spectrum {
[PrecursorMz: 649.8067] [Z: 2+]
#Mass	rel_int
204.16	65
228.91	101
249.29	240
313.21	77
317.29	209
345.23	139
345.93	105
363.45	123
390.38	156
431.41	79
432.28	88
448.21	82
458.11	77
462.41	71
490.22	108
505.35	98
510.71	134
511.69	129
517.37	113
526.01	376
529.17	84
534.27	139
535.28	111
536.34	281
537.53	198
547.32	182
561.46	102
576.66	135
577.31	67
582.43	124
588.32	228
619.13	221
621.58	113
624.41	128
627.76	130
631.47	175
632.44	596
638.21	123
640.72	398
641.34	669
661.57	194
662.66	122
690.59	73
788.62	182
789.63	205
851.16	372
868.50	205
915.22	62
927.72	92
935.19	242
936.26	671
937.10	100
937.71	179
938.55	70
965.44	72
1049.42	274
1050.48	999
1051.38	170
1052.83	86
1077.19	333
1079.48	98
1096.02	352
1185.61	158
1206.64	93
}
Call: TFNFQNDN(deam)LGK - good, 85%; else TFNFQN(deam)DNLGK - speculative, 10%
The fragments leave the site open.
Modifications: deamidation on N8 | Elemental formula: C57H83N15O20 | Cleavages seen: 8 of 10 | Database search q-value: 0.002 | Protein: Extracellular metalloproteinase (M408DRAFT_93800, A0A0C3BBV4) | Protein's organism: Serendipita vermifera | Measured neutral mass: 1297.599 Da | Order not shown by the fragments: T1-F2, G10-K11
Annotated peaks (best match):
y(2): 204.16
y(3): 317.29
y(4): 432.28
y(5): 547.32
y(6): 661.57
y(7): 789.63
y(8): 936.26
y(9): 1050.48
y(9)++: 526.01
b(2): 249.29
b(3): 363.45
b(5): 638.21
b(3)-H2O: 345.23
b(8)-NH3: 965.44
prec-H2O++: 640.72
y(8) isotope: 937.10
y(9) isotope: 1051.38

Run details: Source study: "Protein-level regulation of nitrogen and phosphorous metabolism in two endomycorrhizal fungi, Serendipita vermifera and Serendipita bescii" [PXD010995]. Origin (species): Serendipita vermifera MAFF 305830. Peptides were produced with trypsin as the protease. Fragment tolerance: 0.5 m/z.